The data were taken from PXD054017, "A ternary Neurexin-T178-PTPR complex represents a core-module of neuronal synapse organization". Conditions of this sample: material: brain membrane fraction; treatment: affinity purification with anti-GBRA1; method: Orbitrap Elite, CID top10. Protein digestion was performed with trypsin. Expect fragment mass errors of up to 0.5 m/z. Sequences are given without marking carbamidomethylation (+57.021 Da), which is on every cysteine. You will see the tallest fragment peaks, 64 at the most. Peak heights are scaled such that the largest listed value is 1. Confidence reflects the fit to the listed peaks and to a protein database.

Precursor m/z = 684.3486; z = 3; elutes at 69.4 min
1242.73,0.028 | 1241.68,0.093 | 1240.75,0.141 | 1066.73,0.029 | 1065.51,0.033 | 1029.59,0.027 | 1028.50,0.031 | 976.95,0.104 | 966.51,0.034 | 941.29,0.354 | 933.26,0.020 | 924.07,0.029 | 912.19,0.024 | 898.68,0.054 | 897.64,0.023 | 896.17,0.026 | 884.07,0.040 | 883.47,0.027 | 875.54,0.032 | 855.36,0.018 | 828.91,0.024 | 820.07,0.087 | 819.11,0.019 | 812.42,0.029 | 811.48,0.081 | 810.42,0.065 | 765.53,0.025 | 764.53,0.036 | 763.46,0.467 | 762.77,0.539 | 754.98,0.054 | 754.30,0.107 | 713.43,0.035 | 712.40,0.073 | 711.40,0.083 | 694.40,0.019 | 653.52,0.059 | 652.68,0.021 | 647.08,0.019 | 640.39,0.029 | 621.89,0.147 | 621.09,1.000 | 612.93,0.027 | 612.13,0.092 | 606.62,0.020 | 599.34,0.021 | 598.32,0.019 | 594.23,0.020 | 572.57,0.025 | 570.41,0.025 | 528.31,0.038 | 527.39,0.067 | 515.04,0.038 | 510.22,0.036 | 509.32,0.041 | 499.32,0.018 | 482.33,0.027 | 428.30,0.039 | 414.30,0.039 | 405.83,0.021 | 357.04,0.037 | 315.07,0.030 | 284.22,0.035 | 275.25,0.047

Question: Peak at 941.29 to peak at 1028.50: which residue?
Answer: For a gap of 87.21, the match is serine (S), with residue mass 87.03.

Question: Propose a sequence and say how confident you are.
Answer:
* VQHM(ox)DLSNSVINVSNLHK [strong, 95%]

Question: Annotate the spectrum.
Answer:
mz,ion
284.22,y2 +HK
598.32,y5 +SNL
811.48,y7 +NV
976.95,y17^2
941.29,b8
1028.50,b9 +S
515.04,b9^2
1240.75,b11 +VI
621.09,b11^2
810.42,b7-NH3
812.42,y7 iso1
1241.68,b11 iso1

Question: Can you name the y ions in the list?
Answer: y2, y5, y7 and y17.

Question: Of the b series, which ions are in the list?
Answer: b8, b9 and b11.

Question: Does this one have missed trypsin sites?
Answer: Missed sites: 0.